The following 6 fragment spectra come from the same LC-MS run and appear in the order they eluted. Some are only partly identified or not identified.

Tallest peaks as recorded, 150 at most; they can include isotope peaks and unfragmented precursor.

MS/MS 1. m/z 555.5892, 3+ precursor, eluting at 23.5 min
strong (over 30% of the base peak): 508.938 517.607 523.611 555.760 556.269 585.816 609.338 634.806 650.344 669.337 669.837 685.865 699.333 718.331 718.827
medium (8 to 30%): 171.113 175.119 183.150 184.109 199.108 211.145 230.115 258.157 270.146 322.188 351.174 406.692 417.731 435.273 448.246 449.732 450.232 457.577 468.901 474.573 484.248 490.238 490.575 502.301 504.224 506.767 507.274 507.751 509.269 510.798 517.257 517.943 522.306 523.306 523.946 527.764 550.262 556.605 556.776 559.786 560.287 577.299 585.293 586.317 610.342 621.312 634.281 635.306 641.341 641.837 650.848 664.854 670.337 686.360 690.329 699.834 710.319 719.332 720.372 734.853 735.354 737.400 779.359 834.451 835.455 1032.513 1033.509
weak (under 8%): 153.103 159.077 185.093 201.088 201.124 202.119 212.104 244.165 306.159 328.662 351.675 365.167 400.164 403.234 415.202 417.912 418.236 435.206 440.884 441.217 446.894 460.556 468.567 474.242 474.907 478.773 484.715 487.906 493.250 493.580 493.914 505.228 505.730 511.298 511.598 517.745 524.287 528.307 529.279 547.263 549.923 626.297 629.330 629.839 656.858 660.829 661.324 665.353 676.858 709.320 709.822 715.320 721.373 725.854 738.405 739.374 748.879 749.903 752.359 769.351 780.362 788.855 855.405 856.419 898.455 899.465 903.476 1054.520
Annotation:
ion	m/z
y5	609.338
y12-H3PO4^2+ 13C	669.837
y12^2+ 13C	718.827
y12-H3PO4^2+	669.337
y12^2+	718.331
y4	522.306
y5 13C	610.342
internal-TPA	270.146
y12-H3PO4^2+ 13C2	670.337
y12^2+ 13C2	719.332
y1	175.119
y7	834.451
b3	230.115
y6-NH3	720.372
y4 13C	523.306
y7 13C	835.455
y7^2+	417.731
b6-H2O	517.257
y10^2+	634.281
y10-H3PO4^2+	585.293
y9-H3PO4	1032.513
y6	737.400
y2	322.188
y12-H2O^2+ 13C2	710.319
y3	435.273
y9-H3PO4 13C	1033.509
y7^2+ 13C	418.236
y12-H2O^2+ 13C	709.822
b3-H2O	212.104
y14-NH3^2+	788.855
y8-H3PO4	903.476
y6 13C	738.405
internal-PAH	306.159
a3	202.119
y6-NH3 13C	721.373
y12-H2O^2+	709.320
First choice: AGTPAHES(+79.97)PQSSIFR
Chance of being right: 99%
Alternative assignments: n/a
Chemical formula: C68H106N21O26P; Monoisotopic mass: 1663.7355 Da; Mass error: +6.1 ppm; Neutral mass: 1663.746 Da

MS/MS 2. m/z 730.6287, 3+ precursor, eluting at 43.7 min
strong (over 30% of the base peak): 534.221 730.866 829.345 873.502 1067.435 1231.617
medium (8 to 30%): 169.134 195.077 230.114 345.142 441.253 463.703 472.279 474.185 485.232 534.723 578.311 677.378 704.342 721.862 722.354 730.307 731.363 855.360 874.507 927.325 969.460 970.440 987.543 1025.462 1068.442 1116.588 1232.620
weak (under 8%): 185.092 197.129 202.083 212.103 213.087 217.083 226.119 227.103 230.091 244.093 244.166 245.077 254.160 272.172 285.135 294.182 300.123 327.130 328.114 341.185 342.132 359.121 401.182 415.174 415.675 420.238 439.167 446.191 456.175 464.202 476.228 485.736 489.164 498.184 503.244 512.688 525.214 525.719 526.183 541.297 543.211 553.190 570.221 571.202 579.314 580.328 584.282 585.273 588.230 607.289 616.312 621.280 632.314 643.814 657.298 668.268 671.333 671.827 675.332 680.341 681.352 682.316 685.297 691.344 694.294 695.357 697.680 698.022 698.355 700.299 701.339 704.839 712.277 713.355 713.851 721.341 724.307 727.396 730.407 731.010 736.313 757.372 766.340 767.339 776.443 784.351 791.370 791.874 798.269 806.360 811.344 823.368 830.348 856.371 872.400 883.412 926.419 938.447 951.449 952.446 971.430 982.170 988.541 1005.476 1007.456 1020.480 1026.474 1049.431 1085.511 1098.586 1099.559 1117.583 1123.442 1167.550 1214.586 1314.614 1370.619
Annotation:
ion	m/z
y9^2+	534.221
b8-H3PO4	829.345
y9	1067.435
y9-H3PO4	969.460
y9^2+ 13C	534.723
y9-H3PO4^2+	485.232
y9 13C	1068.442
b10-H3PO4	1025.462
b8	927.325
y4	472.279
y7	855.360
b8-H3PO4 13C	830.348
internal-PVP	294.182
y7-H3PO4	757.372
y9-H3PO4^2+ 13C	485.736
y8-H3PO4	872.400
y9-H2O^2+	525.214
b10-H3PO4 13C	1026.474
y9-H2O^2+ 13C	525.719
b7	798.269
y5-H3PO4	541.297
a3	244.166
b7-H3PO4	700.299
b6-H3PO4	585.273
y9-H2O	1049.431
b4	439.167
b4-H3PO4	341.185
b10	1123.442
internal-DEP	342.132
internal-PDS	300.123
First choice: ASLS(+79.97)PM(+15.99)DEPVPDSES(+79.97)PVEK
Chance of being right: 70%
Alternative assignments: ASLS(+79.97)PM(+15.99)DEPVPDS(+79.97)ESPVEK 15%; AS(+79.97)LSPM(+15.99)DEPVPDSES(+79.97)PVEK 10%
Positional isomers that this scan does not fully resolve.
Taxon: Mus musculus; Neutral mass: 2188.864 Da

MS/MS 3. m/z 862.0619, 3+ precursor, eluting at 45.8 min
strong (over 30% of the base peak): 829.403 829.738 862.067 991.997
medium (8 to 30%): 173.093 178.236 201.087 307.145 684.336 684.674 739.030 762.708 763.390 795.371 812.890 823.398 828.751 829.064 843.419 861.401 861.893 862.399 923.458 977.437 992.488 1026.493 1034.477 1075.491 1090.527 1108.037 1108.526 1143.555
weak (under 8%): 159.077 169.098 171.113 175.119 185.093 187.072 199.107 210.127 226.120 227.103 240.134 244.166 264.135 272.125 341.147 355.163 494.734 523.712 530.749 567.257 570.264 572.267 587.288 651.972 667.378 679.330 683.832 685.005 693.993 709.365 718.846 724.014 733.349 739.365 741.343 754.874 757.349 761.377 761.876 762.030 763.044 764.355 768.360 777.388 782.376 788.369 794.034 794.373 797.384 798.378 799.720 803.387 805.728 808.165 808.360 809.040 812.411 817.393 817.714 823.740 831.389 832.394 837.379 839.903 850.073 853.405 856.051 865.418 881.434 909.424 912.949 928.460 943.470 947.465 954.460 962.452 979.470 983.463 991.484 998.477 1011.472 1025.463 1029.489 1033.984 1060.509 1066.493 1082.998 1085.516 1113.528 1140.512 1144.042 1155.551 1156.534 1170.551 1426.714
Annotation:
ion	m/z
parent-H3PO4^3+	829.403
parent-H3PO4^3+ 13C	829.738
y16^2+	991.997
y19-H3PO4^2+	1143.555
y18-H3PO4^2+	1108.037
y17-H3PO4^2+	1026.493
b2	201.087
y19^3+	795.371
y2	307.145
b19-H3PO4^2+	1090.527
b17-H3PO4^2+	977.437
y6	763.390
y17^2+	1075.491
a2	173.093
y13^2+	843.419
b18-H3PO4^2+ 13C	1034.477
y15^2+	943.470
b18-H3PO4^2+	1033.984
b3	272.125
y17-H2O^2+	1066.493
y8	1060.509
internal-PA	169.098
b20-H3PO4^2+	1170.551
b14-H3PO4^2+	782.376
y9-H2O	1155.551
y9^2+	587.288
parent-H2O^3+	856.051
b13-H3PO4	1426.714
y9-NH3	1156.534
y8^2+	530.749
First choice: AEAYS(+79.97)PAENREILHC(+57.02)TEIIC(+57.02)K
Chance of being right: 99%
Alternative assignments: n/a
Chemical formula: C106H171N30O39PS2; Monoisotopic mass: 2583.1499 Da; Mass error: +5.4 ppm; Taxon: Mus musculus; Neutral mass: 2583.164 Da

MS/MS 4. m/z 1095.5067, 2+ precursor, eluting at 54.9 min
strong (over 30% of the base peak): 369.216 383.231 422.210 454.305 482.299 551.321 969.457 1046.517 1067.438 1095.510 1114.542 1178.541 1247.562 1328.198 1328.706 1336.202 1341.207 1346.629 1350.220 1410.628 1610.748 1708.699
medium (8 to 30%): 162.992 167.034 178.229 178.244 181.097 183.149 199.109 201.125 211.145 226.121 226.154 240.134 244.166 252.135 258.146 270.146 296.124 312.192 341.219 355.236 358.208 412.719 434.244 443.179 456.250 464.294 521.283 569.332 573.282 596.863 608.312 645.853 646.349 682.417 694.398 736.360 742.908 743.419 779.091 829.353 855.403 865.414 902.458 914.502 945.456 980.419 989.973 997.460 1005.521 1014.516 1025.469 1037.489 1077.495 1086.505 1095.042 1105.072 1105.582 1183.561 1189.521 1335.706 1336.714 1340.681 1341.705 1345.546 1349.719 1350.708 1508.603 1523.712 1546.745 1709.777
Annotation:
ion	m/z
parent-H3PO4^2+	1046.517
y10	1178.541
internal-PTAV	369.216
y12-H3PO4	1410.628
y14-H3PO4	1610.748
b5	482.299
b4	383.231
parent^2+	1095.510
y11-H3PO4	1247.562
y10-CH4SO	1114.542
y3	422.210
y14	1708.699
b6-H2O	551.321
a5	454.305
y5	608.312
y7	865.414
b9-H3PO4	914.502
internal-PTA	270.146
a2	183.149
b6	569.332
y11	1345.546
y12	1508.603
y18-H3PO4^2+	989.973
internal-PTA-H2O	252.135
parent-H2O^2+	1086.505
b2	211.145
y13-H3PO4	1523.712
b3	312.192
y4	521.283
y6	736.360
b7	682.417
internal-PT	199.109
a4	355.236
y2-NH3	258.146
internal-PT-H2O	181.097
internal-PTDE	443.179
b5-H2O	464.294
internal-PTAVS	456.250
y15-H3PO4^2+	855.403
y3-CH4SO	358.208
internal-SL	201.125
First choice: LPTAVSLYS(+79.97)PTDEQSVM(+15.99)QK
Chance of being right: 90%
Alternative assignments: n/a
Chemical formula: C91H149N22O36PS; Monoisotopic mass: 2188.9963 Da; Mass error: +1.2 ppm; Taxon: Mus musculus; Neutral mass: 2188.999 Da

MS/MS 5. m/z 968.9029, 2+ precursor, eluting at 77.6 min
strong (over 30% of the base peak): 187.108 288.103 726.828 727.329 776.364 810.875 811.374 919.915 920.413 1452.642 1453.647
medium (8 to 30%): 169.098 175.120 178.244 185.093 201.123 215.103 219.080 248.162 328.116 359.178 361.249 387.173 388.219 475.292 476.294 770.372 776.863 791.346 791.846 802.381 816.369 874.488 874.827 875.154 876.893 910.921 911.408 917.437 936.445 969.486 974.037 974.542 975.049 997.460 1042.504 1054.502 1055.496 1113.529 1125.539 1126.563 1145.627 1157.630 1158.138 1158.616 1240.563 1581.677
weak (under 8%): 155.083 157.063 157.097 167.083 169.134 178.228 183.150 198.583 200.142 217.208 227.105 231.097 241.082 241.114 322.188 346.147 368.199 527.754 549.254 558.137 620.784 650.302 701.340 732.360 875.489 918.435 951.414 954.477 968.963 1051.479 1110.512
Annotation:
ion	m/z
y12^2+	726.828
y12	1452.642
y12^2+ 13C	727.329
parent-H3PO4^2+	919.915
parent-H3PO4^2+ 13C	920.413
y12 13C	1453.647
y14-H3PO4^2+ 13C	811.374
y14-H3PO4^2+	810.875
y13^2+	776.364
b3-H3PO4	288.103
y7	917.437
y6	770.372
y9	1125.539
b4-H3PO4	387.173
y8	1054.502
y13^2+ 13C	776.863
y1	175.120
y10	1240.563
internal-PDD	328.116
b2	219.080
y7 13C	918.435
y8^2+	527.754
y10^2+	620.784
y2	322.188
First choice: SMS(+79.97)VPDDAHFSMMVFR
Chance of being right: 98%
Alternative assignments: n/a
Chemical formula: C80H122N21O27PS3; Monoisotopic mass: 1935.7719 Da; Mass error: +10.0 ppm; Taxon: Mus musculus; Neutral mass: 1935.791 Da

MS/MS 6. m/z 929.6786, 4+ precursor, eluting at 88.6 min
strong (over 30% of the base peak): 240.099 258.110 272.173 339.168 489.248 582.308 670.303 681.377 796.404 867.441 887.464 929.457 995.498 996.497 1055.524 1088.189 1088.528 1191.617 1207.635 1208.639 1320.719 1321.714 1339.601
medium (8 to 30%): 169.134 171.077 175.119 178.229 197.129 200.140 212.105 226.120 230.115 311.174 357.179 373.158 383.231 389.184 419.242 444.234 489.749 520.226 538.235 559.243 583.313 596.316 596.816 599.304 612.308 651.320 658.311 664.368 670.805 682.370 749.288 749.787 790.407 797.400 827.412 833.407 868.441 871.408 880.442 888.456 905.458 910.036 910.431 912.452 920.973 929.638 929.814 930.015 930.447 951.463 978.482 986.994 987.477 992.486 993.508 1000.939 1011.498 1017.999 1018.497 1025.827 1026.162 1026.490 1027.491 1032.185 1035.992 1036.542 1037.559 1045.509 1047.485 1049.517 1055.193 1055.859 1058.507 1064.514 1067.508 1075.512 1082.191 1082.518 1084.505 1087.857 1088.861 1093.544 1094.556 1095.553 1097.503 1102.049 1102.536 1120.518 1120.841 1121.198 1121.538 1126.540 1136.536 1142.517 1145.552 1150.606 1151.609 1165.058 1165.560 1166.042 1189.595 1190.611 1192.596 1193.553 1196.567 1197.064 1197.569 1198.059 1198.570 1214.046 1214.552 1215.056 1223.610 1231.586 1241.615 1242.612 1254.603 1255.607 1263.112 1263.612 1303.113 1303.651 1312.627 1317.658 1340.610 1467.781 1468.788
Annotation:
ion	m/z
y8	995.498
y7	867.441
b4-H2O	339.168
b3-H2O	240.099
y6	796.404
y4	582.308
b3	258.110
y8 13C	996.497
y5	681.377
y10	1191.617
y2	272.173
y8-H2O^2+	489.248
y7 13C	868.441
b4	357.179
b24-H3PO4^2+ 13C	1214.552
y3	419.242
y10^2+	596.316
b24-H3PO4^2+	1214.046
a3	230.115
y30^3+	1120.518
b21-H3PO4^2+	1045.509
b22-H3PO4^2+	1102.049
y10^2+ 13C	596.816
y8-NH3	978.482
b24-H3PO4^2+ 13C2	1215.056
y8-H2O^2+ 13C	489.749
y12-H3PO4	1317.658
y23-NH3^2+	1303.113
b2	171.077
y4 13C	583.313
b22-NH3^2+	1142.517
y1	175.119
First choice: (+42.01)-AGSVADS(+79.97)DAVVKLDDGHLNNSLGS(+79.97)PVQADVYFPR
Chance of being right: 60%
Alternative assignments: (+42.01)-AGSVADSDAVVKLDDGHLNNS(+79.97)LGS(+79.97)PVQADVYFPR 25%; (+42.01)-AGSVADS(+79.97)DAVVKLDDGHLNNS(+79.97)LGSPVQADVYFPR 5%
Positional isomers that this scan does not fully resolve.
Taxon: Mus musculus; Neutral mass: 3714.685 Da

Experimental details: Origin (species): Mus musculus. Conditions of this sample: strain: C57; material: sensorimotor cortex homogenate; treatment: alpha-synuclein preformed fibrils; time: 3 months post-injection; extract: phosphopeptide enrichment (PolyMAC). The proteins were cleaved with trypsin. Instrument used: Orbitrap Fusion Lumos. Fragmentation used: HCD.